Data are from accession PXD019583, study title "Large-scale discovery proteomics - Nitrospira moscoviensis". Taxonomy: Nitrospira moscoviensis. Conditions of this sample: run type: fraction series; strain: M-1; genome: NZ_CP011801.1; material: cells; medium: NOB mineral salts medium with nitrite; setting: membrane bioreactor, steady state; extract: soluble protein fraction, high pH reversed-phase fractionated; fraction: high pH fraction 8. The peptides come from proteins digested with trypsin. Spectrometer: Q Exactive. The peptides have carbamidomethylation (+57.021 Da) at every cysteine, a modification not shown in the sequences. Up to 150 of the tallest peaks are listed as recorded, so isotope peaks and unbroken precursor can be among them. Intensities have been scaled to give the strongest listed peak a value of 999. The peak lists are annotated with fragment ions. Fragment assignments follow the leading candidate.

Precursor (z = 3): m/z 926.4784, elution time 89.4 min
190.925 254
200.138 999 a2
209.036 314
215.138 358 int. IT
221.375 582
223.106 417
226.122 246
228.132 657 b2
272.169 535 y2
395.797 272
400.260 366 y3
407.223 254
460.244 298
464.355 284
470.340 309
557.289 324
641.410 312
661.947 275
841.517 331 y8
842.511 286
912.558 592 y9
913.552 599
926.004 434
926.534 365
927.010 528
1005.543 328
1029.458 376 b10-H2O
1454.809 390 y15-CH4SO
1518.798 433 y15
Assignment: QVITFDGDGNVLMGM(+15.99)GTLATVGALKPR, probability 0.75 or QVITFDGDGNVLM(+15.99)GMGTLATVGALKPR, probability 0.15
Protein: Sulfopyruvate decarboxylase, beta subunit (comE, A0A0K2G7V5) | Location: 72-98 | Observed mass: 2776.413 Da